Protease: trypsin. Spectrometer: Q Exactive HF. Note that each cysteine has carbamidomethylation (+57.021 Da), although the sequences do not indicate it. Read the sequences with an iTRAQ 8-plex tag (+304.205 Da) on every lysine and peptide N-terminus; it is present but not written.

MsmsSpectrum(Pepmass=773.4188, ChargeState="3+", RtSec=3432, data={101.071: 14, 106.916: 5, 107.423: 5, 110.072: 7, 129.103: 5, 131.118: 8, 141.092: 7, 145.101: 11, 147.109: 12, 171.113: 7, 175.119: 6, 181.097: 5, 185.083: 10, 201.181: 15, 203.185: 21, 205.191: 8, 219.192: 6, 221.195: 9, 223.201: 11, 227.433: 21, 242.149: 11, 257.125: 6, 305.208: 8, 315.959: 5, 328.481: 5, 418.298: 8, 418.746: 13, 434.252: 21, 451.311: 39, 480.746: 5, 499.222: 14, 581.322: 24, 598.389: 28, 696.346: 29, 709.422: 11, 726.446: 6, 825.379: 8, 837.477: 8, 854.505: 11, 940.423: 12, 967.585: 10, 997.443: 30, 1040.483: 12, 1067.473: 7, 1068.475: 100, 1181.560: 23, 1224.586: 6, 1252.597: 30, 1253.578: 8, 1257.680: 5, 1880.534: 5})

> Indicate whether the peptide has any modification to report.
Yes. Modification list: deamidation on N3.

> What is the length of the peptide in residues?
Number of residues: 15.

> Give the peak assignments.
mz,ion
451.311,y1 +K
598.389,y2 +F
726.446,y3 +Q
854.505,y4 +Q
967.585,y5 +L
434.252,b1 +E
581.322,b2 +F
696.346,b3 +N[Deamidated]
825.379,b4 +E
940.423,b5 +D
997.443,b6 +G
1068.475,b7 +A
1181.560,b8 +L
1252.597,b9 +A
709.422,y3-NH3
837.477,y4-NH3
1040.483,a7
171.113,int AV
242.149,int LQ
257.125,int QQ
101.071,Imm-Q

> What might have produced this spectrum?
EFN[Deamidated]EDGALAVLQQFK
Assignment confidence: 99%
Other contenders: -